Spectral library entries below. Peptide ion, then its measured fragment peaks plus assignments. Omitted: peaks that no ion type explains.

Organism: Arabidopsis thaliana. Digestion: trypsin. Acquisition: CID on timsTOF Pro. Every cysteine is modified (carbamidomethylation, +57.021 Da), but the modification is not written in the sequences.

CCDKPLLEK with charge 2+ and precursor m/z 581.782
258.150 <14> y2-H2O
389.243 <48> y3
573.277 <34> prec-NH3++
599.382 <100> y5
727.483 <28> y6
757.309 <26> b6-NH3
842.505 <33> y7
887.420 <45> b7
1002.545 <76> y8
Reliability: 99%